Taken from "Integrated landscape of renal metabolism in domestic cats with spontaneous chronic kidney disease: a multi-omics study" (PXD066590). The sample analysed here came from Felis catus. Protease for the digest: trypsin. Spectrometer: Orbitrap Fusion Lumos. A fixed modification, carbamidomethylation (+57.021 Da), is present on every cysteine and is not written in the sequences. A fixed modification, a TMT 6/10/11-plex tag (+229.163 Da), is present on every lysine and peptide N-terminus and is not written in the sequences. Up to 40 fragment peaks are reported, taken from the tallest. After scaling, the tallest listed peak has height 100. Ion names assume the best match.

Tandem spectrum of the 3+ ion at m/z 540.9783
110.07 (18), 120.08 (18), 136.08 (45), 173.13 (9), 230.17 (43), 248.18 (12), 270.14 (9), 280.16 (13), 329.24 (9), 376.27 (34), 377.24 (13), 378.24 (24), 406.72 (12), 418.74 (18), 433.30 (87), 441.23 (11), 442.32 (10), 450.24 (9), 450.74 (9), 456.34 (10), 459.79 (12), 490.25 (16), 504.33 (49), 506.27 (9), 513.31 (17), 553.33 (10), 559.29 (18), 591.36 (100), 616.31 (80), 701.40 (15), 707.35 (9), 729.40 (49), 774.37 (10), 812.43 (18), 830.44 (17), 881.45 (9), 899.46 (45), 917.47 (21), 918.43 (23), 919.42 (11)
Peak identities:
  230.17 intact tag
  376.27 y1
  433.30 y2
  504.33 y3
  559.29 b3
  591.36 y4
  616.31 b4
  701.40 a5
  729.40 b5
  812.43 b6-H2O
  830.44 b6
  899.46 b7-H2O
  917.47 b7
Proposed peptides: {"DVDGLTSISAGK": "firm, 99%"}
Modified residues: only the fixed ones; Formula: C64[13C]8H123N15[15N]2O24; Calculated monoisotopic mass: 1619.9136 Da; Share of listed intensity explained: 61%; Backbone bonds with an ion: 9 of 11; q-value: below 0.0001; Source protein: C-1-tetrahydrofolate synthase, cytoplasmic (MTHFD1, A0ABI8A560); Residues the ladder does not order: D1-D3